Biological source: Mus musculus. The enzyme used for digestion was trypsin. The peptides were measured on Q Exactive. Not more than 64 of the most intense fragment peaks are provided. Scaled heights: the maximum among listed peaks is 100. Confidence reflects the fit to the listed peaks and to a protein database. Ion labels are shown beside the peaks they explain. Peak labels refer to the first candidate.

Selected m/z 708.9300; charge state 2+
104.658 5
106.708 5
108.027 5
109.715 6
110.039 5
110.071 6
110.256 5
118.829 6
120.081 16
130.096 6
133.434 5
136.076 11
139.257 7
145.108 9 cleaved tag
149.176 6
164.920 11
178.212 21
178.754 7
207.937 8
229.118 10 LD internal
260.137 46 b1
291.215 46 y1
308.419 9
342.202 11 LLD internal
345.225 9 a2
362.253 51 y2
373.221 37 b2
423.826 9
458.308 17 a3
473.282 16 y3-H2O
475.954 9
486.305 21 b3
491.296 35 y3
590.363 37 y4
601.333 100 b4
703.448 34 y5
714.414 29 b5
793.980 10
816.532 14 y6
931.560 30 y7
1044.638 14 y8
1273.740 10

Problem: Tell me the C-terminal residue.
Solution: K, that is, lysine.

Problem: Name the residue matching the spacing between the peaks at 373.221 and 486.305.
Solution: Measured gap 113.084 versus residue mass 113.084: a match to leucine or isoleucine (L/I).

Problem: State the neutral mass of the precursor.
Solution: Evaluating 2 × (m/z − 1.00728) gives 1415.845 Da.

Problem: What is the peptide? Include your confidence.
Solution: [+144.1021]-DLLDLLVEAK[+144.1021]
Confidence: 0.99